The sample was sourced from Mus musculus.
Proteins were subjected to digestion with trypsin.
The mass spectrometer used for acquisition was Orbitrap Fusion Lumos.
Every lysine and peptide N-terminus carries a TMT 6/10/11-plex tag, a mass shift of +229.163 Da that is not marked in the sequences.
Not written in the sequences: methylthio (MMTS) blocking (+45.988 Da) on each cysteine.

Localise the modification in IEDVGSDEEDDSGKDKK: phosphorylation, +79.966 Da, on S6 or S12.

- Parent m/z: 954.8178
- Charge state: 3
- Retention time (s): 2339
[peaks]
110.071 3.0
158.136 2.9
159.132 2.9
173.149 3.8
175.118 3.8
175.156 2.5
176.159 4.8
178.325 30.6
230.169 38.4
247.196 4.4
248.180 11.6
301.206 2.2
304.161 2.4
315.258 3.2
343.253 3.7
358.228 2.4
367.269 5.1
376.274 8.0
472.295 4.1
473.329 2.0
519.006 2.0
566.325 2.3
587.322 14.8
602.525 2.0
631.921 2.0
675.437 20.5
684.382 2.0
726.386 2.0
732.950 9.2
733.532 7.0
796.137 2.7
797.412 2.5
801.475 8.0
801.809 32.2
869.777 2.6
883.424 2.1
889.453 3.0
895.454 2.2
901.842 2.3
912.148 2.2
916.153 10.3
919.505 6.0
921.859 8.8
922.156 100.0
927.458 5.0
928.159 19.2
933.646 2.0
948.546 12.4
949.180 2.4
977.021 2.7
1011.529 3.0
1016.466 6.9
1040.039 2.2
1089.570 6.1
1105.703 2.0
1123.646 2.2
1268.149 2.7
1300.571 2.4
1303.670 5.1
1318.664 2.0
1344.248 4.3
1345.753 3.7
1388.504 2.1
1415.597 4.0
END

The modification resides on S6; written in full, IEDVGS(ph)DEEDDSGKDKK. Ion evidence (y6^2 at 675.437, y7^2 at 732.950 and y10^2 at 919.505) fits S6, not S12.

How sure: 99%
Assignments: y1 at 376.274, y2 at 733.532, y2^2 at 367.269, y5^2 at 631.921, y6^2 at 675.437, y7^2 at 732.950, y10^2 at 919.505, y11^2 at 977.021, b1 at 343.253, b2 at 472.295, b3 at 587.322, y12-H3PO4^2 at 1011.529, y13-H3PO4^2 at 1040.039, y14-H3PO4^2 at 1089.570, b7-H3PO4 at 927.458, b10-H3PO4 at 1300.571, b11-H3PO4 at 1415.597, b15-H3PO4^2 at 1016.466, a1 at 315.258, precursor-H3PO4^3 at 922.156, tag ion at 230.169